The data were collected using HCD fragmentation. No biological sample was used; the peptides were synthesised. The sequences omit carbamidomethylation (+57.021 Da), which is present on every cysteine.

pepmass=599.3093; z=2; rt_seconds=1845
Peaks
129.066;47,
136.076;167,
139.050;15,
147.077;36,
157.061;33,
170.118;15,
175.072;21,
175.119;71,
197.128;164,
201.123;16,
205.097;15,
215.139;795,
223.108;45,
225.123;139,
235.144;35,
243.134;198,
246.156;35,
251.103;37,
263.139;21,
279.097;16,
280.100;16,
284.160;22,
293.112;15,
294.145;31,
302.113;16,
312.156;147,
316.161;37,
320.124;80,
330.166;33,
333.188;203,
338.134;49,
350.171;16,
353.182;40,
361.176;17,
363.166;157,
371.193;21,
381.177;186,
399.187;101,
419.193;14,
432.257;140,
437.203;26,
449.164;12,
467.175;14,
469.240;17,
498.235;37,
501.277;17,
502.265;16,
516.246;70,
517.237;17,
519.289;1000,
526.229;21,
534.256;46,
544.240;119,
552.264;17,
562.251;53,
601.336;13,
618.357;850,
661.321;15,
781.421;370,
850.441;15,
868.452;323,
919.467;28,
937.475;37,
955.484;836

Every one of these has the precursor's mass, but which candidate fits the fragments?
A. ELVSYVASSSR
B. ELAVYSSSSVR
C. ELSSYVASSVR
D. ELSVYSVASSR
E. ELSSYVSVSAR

The answer is E. The b and y ions that match come to 3 for A, 3 for B, 8 for C, 6 for D and 11 for E.

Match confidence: very high, 99%
Interpreted peaks:
519.29,y5
618.36,y6
955.48,y9
215.14,a2
781.42,y7
868.45,y8
333.19,y3
243.13,b2
136.08,immonium Y
312.16,b3-H2O
432.26,y4
225.12,b2-H2O
399.19,b4-H2O
320.12,SSY-H2O internal
175.12,y1
562.25,b5-H2O
338.13,SSY internal
223.11,SY-CO internal
937.48,y9-H2O
316.16,y3-NH3
251.10,SY internal
147.08,SS-CO internal
246.16,y2
235.14,YV-CO internal
157.06,SS-H2O internal
330.17,b3
437.20,SSYV internal
175.07,SS internal
263.14,YV internal
469.24,y9-H2O 2+
501.28,y5-H2O
502.27,y5-NH3
201.12,LS internal
350.17,SYV internal
850.44,y8-H2O
661.32,b6-H2O
601.34,y6-NH3